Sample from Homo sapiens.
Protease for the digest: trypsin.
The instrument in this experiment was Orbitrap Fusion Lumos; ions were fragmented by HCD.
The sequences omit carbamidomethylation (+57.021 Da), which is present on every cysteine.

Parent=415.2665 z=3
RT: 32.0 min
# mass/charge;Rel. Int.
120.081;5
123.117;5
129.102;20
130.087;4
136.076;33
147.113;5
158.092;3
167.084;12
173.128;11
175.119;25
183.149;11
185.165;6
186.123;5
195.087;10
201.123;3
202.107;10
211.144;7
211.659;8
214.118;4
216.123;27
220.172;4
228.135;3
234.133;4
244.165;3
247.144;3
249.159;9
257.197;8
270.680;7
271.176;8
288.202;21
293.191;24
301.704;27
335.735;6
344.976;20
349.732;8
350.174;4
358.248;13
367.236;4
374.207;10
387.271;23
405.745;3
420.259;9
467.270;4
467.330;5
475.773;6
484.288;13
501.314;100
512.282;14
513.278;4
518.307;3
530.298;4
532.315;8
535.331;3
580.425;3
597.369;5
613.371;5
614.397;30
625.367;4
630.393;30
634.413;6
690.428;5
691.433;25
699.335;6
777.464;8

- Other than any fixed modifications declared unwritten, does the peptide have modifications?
  No modifications to list.

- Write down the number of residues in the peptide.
  10 residues in total.

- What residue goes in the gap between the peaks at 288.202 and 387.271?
  The gap amounts to 99.069; the matching residue is valine (V) at residue mass 99.068.

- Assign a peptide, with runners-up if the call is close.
  KKPIYINVIR 0.99

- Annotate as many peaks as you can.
  b2++ = 129.102, immonium Y = 136.076, y1-NH3 = 158.092, y1 = 175.119, internal PI-CO = 183.149, internal NV-CO = 186.123, internal PI = 211.144, internal NV = 214.118, internal IN = 228.135, b2 = 257.197, y2-NH3 = 271.176, y2 = 288.202, internal PIY = 374.207, y3 = 387.271, b7-H2O++ = 420.259, b4 = 467.330, y4-NH3 = 484.288, y4 = 501.314, y5-NH3 = 597.369, b5-NH3 = 613.371, y5 = 614.397, b5 = 630.393, y6 = 777.464